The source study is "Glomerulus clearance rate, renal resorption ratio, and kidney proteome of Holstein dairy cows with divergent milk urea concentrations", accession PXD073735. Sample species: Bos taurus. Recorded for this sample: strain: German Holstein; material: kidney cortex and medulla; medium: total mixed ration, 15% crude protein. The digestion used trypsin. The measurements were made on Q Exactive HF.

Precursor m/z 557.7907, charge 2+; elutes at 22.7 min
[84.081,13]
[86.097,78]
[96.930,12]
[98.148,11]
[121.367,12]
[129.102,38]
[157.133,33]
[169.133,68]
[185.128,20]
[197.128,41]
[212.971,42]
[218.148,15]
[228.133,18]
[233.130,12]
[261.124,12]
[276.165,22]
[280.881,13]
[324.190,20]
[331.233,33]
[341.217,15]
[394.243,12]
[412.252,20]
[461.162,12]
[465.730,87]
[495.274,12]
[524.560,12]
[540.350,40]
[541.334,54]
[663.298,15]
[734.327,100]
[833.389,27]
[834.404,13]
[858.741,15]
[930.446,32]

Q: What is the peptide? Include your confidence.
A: IAPVAEEETR
Chance of being right: 0.99

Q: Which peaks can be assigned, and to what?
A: 86.097: imm(L/I), 157.133: a2, 169.133: PV-CO internal, 185.128: b2, 197.128: PV internal, 276.165: y2, 465.730: y8²⁺, 663.298: y5, 734.327: y6, 833.389: y7, 930.446: y8

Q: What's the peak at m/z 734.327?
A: The peak at m/z 734.327 is y6: the last 6 residues (AEEETR), charge 1+.

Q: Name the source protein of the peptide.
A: L-lactate dehydrogenase B chain (LDHB, Q5E9B1), residues 9 to 18.

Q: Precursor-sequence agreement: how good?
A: With a calculated m/z of 557.7906, the error comes to +0.2 ppm.

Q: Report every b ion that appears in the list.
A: b2.